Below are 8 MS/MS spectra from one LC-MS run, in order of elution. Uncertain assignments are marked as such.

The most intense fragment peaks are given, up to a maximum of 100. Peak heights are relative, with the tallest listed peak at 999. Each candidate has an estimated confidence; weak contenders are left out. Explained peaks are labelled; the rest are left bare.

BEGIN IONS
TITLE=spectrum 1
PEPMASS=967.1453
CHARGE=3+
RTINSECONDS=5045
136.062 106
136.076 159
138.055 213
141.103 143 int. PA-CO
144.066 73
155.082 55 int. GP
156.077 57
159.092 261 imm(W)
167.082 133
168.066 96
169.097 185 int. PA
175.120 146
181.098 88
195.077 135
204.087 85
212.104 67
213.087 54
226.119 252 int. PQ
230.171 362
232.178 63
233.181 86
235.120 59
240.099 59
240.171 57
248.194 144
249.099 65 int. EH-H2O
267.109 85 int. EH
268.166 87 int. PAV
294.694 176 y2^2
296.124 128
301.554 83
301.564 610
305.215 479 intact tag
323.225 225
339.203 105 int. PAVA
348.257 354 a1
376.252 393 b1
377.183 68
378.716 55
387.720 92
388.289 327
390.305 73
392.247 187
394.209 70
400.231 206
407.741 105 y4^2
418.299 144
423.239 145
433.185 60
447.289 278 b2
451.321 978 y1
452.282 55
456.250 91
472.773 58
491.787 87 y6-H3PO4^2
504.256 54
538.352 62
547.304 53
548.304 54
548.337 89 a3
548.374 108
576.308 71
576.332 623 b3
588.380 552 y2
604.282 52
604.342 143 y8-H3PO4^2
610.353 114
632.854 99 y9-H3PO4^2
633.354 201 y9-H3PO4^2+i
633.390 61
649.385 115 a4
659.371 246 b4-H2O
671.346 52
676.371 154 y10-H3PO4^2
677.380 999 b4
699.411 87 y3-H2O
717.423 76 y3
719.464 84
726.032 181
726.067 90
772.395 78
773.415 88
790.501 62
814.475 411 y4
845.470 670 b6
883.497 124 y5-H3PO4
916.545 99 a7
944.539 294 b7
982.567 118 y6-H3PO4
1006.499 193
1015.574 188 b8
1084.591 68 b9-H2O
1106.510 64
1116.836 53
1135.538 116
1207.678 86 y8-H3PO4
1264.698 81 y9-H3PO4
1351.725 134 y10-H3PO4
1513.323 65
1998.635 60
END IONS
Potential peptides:
1. [+304.2071]-AAETPAVASC[+58.0055]WSGPQVS[+79.9663]PEHK[+304.2071] with an M+1 precursor | very likely, 90%
Protein's organism: Mus musculus

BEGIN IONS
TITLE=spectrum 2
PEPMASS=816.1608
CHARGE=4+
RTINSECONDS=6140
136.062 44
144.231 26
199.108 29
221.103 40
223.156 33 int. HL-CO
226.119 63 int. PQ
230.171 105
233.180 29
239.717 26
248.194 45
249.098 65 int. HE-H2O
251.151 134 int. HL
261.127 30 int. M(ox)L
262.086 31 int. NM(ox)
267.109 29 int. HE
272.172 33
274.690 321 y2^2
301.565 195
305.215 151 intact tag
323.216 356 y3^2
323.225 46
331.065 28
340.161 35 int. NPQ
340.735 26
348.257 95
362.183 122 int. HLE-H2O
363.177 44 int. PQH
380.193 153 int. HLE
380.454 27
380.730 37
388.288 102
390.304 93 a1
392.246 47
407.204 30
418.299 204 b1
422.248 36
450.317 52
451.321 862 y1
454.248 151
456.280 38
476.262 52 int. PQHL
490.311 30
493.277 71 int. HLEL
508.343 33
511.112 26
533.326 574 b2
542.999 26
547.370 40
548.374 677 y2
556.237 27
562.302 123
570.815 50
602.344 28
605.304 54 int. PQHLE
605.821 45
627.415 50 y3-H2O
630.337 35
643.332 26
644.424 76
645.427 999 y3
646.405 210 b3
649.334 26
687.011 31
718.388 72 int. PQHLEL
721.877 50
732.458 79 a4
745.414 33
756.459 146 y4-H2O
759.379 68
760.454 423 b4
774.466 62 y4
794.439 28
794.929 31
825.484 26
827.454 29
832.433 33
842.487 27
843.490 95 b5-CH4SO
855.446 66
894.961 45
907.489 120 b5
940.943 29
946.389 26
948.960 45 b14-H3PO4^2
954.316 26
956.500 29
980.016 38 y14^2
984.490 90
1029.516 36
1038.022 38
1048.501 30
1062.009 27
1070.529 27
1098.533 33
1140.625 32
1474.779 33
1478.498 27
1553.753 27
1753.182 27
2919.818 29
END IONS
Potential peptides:
1. (tmtpro)-LDLNM(ox)LS(ph)DSENPQHLELHEPPK(tmtpro) with an M+1 precursor | very likely, 85%
2. (tmtpro)-LDLNM(ox)LSDS(ph)ENPQHLELHEPPK(tmtpro) with an M+1 precursor | long shot, 10%
Localization is not certain.
Theoretical neutral mass: 3259.6081 Da | Bond coverage: 10 of 21 | Protein's organism: Mus musculus

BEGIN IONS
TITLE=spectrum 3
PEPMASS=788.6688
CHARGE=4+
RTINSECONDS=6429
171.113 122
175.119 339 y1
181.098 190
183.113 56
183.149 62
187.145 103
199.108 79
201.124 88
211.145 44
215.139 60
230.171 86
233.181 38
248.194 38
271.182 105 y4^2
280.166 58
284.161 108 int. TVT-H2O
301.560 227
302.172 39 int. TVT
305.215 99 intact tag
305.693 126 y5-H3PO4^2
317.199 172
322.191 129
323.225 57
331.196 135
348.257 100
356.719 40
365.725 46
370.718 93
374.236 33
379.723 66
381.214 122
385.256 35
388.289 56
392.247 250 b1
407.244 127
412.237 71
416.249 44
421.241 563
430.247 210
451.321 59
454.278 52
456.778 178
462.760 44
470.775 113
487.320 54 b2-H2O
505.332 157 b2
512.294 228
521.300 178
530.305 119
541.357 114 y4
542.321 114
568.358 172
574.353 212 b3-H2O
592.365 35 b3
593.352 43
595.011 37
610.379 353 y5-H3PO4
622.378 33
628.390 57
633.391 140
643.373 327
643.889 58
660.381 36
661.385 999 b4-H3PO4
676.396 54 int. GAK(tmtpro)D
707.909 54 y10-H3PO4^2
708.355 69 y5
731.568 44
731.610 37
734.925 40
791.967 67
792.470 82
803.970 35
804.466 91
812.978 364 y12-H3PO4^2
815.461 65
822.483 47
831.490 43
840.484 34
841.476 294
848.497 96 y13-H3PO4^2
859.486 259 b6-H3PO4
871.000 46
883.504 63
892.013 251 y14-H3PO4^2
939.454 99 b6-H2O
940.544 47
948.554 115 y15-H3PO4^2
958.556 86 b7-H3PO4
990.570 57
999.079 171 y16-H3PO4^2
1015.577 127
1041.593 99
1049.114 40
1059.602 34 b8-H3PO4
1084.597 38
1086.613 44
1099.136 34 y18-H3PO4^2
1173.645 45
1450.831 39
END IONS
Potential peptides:
1. (tmtpro)-SLSS(ph)PTVTLSAPLEGAK(tmtpro)DS(ph)PIRR with an M+1 precursor | very likely, 90%
2. (tmtpro)-SLS(ph)SPTVTLSAPLEGAK(tmtpro)DS(ph)PIRR with an M+1 precursor | long shot, 5%
Localization is not certain.
Theoretical neutral mass: 3149.6384 Da | Bond coverage: 6 of 22 | Protein's organism: Mus musculus

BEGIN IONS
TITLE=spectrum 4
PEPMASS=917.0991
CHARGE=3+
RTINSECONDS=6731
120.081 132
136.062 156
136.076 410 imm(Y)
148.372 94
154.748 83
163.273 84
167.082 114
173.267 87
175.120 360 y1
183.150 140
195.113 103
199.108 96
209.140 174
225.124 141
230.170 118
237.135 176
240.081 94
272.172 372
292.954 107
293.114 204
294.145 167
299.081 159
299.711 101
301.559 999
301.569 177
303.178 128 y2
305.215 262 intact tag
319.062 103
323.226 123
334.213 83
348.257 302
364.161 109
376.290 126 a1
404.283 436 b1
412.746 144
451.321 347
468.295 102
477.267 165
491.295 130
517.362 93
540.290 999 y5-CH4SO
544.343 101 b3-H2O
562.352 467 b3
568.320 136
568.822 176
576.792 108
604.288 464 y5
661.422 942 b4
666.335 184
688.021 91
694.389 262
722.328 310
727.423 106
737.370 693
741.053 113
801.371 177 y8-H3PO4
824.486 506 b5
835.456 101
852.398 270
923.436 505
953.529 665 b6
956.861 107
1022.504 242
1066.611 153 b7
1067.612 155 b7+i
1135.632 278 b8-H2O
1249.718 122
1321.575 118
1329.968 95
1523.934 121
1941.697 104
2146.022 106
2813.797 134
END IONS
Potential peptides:
1. [+304.2071]-VTGVYELSLC[+58.0055]HVADAGS[+79.9663]PGM[+15.9949]QR with an M+1 precursor | very likely, 85%
Protein's organism: Mus musculus

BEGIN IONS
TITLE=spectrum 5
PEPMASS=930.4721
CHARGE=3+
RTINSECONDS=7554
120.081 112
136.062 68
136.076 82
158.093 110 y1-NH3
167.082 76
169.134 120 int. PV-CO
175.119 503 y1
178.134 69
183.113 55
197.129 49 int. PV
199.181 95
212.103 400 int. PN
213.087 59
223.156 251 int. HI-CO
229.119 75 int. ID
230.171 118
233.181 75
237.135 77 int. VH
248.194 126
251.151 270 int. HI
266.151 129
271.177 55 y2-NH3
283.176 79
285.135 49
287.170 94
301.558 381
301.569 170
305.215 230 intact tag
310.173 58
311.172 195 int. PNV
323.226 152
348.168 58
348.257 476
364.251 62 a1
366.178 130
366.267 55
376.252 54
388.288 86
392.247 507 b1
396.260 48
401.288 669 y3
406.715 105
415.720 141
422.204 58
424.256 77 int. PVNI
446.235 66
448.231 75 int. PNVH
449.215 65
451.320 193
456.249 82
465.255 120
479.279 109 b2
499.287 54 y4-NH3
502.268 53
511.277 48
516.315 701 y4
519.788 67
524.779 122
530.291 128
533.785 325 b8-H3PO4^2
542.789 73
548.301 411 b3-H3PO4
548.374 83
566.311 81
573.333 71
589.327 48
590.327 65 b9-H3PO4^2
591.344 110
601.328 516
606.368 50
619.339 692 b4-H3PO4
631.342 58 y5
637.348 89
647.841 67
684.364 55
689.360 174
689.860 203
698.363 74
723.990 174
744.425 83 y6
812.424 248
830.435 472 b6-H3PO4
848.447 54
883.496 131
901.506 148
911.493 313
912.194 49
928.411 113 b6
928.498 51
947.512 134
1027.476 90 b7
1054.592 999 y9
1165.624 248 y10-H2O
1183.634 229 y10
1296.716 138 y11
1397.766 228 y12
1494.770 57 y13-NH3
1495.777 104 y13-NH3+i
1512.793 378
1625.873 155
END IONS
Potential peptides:
1. (tmtpro)-SSS(ph)APNVHINTIEPVNIDDLIR with an M+1 precursor | very likely, 85%
Theoretical neutral mass: 2787.4129 Da | Bond coverage: 13 of 21 | Protein's organism: Mus musculus

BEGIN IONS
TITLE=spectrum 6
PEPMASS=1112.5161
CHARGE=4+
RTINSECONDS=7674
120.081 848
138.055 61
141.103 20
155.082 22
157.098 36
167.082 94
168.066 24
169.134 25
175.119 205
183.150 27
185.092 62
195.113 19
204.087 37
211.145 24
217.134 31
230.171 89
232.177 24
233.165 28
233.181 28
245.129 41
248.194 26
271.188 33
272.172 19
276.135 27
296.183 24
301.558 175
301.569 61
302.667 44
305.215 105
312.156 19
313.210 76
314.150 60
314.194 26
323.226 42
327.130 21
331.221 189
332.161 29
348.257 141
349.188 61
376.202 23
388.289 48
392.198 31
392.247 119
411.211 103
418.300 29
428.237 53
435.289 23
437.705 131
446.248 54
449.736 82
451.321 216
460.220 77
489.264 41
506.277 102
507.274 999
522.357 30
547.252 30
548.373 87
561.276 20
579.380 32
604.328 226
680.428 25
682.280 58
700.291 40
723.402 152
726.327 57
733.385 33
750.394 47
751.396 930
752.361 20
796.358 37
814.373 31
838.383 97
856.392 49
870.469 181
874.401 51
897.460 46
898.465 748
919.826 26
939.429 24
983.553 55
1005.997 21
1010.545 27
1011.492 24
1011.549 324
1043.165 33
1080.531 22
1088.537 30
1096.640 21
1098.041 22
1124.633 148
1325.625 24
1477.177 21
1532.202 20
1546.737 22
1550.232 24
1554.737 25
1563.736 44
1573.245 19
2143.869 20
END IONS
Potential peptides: none found

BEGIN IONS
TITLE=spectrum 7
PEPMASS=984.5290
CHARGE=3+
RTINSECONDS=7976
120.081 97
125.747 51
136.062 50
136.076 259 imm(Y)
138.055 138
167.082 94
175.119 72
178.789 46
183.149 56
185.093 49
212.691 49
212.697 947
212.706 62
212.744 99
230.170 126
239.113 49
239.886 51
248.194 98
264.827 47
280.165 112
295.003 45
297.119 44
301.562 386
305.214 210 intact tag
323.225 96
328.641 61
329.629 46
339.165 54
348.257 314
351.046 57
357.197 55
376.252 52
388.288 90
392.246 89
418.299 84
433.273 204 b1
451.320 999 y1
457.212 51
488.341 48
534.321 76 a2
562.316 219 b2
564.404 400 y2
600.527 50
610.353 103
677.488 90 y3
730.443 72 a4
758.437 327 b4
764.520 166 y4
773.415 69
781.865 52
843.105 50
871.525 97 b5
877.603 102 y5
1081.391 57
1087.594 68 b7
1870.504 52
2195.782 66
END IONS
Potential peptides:
1. (tmtpro)-QEPVISESY(ph)NGSTPSILSLIK(tmtpro) with an M+1 precursor | long shot, 35%
2. (tmtpro)-QEPVISESYNGST(ph)PSILSLIK(tmtpro) with an M+1 precursor | long shot, 25%
3. (tmtpro)-QEPVISES(ph)YNGSTPSILSLIK(tmtpro) with an M+1 precursor | long shot, 20%
4. (tmtpro)-QEPVISESYNGSTPS(ph)ILSLIK(tmtpro) with an M+1 precursor | long shot, 10%
Localization is not certain.
Protein's organism: Mus musculus

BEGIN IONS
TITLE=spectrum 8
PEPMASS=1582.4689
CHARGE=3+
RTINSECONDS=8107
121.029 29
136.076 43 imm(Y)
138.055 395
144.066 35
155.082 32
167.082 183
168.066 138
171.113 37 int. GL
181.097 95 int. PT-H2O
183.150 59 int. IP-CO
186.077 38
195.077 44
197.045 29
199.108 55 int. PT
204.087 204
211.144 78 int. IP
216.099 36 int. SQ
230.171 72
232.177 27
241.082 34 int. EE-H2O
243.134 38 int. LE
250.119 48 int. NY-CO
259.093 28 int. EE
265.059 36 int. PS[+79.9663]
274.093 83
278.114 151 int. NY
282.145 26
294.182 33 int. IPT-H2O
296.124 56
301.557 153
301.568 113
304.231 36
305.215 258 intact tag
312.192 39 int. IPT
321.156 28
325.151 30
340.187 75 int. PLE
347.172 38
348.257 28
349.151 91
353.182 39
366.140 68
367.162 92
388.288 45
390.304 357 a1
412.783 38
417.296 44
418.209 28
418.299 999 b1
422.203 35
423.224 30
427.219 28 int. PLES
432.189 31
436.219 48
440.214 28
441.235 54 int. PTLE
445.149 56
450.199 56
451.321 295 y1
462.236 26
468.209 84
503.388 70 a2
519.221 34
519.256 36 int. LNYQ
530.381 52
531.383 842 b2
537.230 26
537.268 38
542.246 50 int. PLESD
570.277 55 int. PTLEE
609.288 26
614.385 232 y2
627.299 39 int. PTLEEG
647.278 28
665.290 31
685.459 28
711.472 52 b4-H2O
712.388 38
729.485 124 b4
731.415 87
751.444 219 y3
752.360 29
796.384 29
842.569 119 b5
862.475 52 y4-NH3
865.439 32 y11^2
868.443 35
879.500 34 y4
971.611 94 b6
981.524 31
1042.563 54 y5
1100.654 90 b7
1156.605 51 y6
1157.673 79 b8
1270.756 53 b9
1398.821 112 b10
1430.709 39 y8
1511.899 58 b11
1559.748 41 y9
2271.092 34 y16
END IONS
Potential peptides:
1. [+304.2071]-IIPTLEEGLQLPS[+79.9663]PTATSQLPLESDAVEC[+58.0055]LNYQHYK[+304.2071] with an M+1 precursor | toss-up, 45%
2. [+304.2071]-IIPTLEEGLQLPS[+79.9663]PTATSQ[+0.9840]LPLESDAVEC[+58.0055]LNYQHYK[+304.2071] | long shot, 15%
3. [+304.2071]-IIPTLEEGLQLPSPTATS[+79.9663]QLPLESDAVEC[+58.0055]LNYQHYK[+304.2071] with an M+1 precursor | long shot, 10%
4. [+304.2071]-IIPTLEEGLQLPSPT[+79.9663]ATSQLPLESDAVEC[+58.0055]LNYQHYK[+304.2071] with an M+1 precursor | long shot, 5%

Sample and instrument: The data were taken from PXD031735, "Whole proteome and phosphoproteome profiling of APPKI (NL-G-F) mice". The sample analysed here came from Mus musculus. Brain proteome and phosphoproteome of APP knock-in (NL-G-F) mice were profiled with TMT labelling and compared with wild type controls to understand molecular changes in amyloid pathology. Sample details: material: brain. Peptides were generated by digestion with trypsin. Fragmentation: HCD; instrument: Q Exactive HF.